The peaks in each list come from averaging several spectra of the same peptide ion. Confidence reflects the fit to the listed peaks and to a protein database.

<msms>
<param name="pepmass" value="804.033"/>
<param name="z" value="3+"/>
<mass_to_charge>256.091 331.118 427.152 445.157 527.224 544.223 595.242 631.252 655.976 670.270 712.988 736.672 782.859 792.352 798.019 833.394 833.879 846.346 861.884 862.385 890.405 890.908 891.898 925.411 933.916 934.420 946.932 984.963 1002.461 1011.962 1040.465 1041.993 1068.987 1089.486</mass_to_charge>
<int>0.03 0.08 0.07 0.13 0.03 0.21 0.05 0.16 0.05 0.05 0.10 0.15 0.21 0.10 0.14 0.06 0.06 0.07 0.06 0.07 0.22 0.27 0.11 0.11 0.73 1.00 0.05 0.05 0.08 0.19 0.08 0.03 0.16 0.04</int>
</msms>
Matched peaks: 934.420 y17^2+ 13C; 933.916 y17^2+; 890.908 y16^2+ 13C; 890.405 y16^2+; 544.223 b7; 782.859 y13^2+; 1011.962 y19^2+; 1068.987 y21^2+; 631.252 b8; 736.672 y22^3+; 798.019 prec-H2O^3+; 445.157 b6; 925.411 b12-H2O; 792.352 y6; 712.988 y21^3+; 331.118 b4; 1040.465 y20^2+; 1002.461 y8; 846.346 b11; 862.385 y15^2+ 13C; 427.152 b6-H2O; 833.394 y14^2+; 861.884 y15^2+; 670.270 b9-H2O; 256.091 b3-H2O
Possible sequences:
1) DSAGGGVSGGTPAEQHPIHMDFSR (prob. 90%)
PTMs: none
Monoisotopic mass: 2409.0768 Da
Share of listed intensity explained: 90%
Bonds covered: 12 of 23

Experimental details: Material from Zea mays was analysed. Fragmentation: CID.